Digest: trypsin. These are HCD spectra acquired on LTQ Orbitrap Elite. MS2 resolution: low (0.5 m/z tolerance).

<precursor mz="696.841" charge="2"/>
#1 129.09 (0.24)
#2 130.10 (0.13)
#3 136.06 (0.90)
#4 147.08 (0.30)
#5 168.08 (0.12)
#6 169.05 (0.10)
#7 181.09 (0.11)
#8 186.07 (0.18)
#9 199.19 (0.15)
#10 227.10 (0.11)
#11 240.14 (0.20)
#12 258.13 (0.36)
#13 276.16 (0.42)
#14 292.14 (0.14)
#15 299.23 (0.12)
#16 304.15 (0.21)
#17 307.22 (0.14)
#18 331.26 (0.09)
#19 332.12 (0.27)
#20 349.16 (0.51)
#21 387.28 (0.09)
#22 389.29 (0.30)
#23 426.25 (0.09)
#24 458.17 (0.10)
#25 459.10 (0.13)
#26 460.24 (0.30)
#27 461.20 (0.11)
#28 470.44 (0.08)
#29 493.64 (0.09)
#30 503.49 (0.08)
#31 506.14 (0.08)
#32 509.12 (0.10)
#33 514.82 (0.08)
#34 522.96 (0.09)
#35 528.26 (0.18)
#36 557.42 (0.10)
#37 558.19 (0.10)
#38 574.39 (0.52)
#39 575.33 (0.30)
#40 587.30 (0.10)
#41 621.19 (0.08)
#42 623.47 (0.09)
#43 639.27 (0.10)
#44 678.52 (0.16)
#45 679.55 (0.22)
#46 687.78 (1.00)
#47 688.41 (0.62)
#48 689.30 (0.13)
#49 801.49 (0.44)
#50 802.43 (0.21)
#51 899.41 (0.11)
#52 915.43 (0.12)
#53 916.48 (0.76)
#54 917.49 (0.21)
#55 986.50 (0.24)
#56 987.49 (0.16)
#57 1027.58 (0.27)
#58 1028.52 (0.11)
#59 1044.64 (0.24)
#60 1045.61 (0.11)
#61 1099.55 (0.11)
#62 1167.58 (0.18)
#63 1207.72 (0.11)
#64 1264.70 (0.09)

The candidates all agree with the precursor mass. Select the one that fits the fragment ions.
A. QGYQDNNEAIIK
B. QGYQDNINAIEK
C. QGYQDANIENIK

QGYQDNINAIEK, candidate B.

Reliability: secure
Annotation: 129.09 y1-H2O+ | 136.06 imm. Y | 147.08 y1+ | 168.08 b2-H2O+ | 186.07 b2+ | 258.13 y2-H2O+ | 276.16 y2+ | 332.12 b3-NH3+ | 349.16 b3+ | 389.29 y3+ | 460.24 y4+ | 461.20 y4+ isotope | 522.96 y9++ | 574.39 y5+ | 687.78 precursor-H2O++ | 801.49 y7+ | 802.43 y7+ isotope | 899.41 y8-NH3+ | 915.43 b8-H2O+ | 916.48 y8+ | 917.49 y8+ isotope | 986.50 b9-H2O+ | 987.49 b9-H2O+ isotope | 1044.64 y9+ | 1045.61 y9+ isotope | 1099.55 b10-H2O+ | 1207.72 y10+ | 1264.70 y11+